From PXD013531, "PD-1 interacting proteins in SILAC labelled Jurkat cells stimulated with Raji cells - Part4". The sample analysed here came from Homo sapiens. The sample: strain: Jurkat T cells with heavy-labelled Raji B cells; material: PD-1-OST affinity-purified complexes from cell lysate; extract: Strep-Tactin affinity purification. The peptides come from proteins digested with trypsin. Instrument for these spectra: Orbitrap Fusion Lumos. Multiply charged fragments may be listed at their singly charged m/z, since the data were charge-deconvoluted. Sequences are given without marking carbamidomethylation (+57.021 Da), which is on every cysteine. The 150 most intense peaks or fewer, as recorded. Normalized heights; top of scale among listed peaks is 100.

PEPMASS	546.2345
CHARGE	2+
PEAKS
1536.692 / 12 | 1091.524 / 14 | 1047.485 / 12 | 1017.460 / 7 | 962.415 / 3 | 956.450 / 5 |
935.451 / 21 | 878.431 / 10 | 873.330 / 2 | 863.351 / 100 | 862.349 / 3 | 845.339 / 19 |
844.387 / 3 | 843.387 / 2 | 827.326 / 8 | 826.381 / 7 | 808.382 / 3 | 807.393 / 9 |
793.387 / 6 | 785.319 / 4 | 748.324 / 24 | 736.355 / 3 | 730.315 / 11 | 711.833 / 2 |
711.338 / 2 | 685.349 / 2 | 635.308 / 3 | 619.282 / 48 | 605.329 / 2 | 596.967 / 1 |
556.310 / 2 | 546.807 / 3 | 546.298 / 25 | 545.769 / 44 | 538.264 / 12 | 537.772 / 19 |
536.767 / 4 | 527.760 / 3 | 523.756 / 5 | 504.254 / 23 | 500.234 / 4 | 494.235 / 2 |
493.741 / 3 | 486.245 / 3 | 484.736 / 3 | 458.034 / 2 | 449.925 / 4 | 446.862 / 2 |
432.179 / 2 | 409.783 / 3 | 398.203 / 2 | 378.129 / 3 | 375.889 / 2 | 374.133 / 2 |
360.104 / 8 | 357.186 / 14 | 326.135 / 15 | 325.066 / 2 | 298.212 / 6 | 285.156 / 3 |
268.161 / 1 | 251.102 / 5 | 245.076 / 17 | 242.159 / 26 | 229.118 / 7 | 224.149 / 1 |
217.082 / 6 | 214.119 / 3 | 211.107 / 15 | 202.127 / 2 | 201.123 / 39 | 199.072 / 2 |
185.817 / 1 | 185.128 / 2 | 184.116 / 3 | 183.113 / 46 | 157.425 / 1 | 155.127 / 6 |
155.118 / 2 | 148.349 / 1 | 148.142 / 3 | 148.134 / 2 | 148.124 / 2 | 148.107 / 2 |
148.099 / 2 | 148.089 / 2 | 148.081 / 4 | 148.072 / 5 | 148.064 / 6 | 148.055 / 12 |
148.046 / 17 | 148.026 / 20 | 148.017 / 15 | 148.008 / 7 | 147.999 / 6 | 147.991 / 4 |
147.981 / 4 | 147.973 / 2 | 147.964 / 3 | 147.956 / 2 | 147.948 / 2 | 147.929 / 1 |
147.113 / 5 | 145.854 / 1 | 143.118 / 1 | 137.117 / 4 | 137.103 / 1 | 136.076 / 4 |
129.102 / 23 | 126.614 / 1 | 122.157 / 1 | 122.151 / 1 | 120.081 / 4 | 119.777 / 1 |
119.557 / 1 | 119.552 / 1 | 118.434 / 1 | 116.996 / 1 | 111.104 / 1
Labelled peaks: 155.127 [y1 +K(+8.01)]; 242.159 [y2 +S]; 357.186 [y3 +D]; 504.254 [y4 +F]; 619.282 [y5 +D]; 748.324 [y6 +E]; 863.351 [y7 +D]; 432.179 [y7 2+]; 962.415 [y8 +V]; 229.118 [b2 +EV]; 137.117 [y1-H2O]; 224.149 [y2-H2O]; 486.245 [y4-H2O]; 730.315 [y6-H2O]; 845.339 [y7-H2O]; 211.107 [b2-H2O]; 326.135 [b3-H2O]; 201.123 [a2]; 217.082 [int(DE-CO)]; 245.076 [int(DE)]; 360.104 [int(DED)]; 378.129 [int(DFD)]; 120.081 [imm. F]; 202.127 [a2 13C]
Peptide: EVDEDFDSK(+8.01) (prob. 99%)
Chemical formula: C39[13C]6H66N8[15N]2O21 | Calculated mass: 1090.4546 Da | Backbone bonds with an ion: 8 of 8 | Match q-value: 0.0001 | Observed mass: 1090.454 Da | Residues the ladder does not order: none